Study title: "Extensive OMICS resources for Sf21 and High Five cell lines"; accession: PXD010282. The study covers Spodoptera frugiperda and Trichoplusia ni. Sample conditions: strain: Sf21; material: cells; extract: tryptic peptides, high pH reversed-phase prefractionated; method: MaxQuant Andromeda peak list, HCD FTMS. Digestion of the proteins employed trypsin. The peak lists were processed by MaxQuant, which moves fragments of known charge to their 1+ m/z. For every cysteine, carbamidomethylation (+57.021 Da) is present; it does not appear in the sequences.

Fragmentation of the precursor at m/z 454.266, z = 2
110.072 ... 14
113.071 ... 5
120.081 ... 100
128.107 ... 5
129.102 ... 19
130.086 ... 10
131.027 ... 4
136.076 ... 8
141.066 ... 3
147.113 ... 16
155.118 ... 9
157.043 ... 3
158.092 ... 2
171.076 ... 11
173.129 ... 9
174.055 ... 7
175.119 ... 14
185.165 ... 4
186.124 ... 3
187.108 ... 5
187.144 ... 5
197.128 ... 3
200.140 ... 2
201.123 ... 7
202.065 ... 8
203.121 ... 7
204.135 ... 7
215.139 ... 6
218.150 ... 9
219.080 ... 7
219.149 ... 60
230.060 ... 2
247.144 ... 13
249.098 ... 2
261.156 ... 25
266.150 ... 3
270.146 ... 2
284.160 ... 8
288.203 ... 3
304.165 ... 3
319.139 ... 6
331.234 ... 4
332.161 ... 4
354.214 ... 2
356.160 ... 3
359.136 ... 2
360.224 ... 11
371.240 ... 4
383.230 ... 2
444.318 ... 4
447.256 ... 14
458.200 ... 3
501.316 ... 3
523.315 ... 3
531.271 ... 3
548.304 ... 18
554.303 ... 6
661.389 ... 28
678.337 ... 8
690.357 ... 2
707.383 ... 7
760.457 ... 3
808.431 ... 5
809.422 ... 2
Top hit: FVITSVGGK - 99%
PTMs: none; Chemical formula: C42H70N10O12; Calculated mass: 906.5175 Da; Share of listed intensity explained: 60%; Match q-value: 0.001; Order taken from the database: none
Ions assigned:
immonium F 120.08
y1-H2O 129.10
y1-NH3 130.09
y1 147.11
y2-H2O 186.12
y2-NH3 187.11
internal-IT-CO 187.14
internal-IT-H2O 197.13
y2 204.14
internal-IT 215.14
a2 219.15
b2 247.14
y3 261.16
b3 360.22
y5 447.26
b5 548.30
y7 661.39
y8 760.46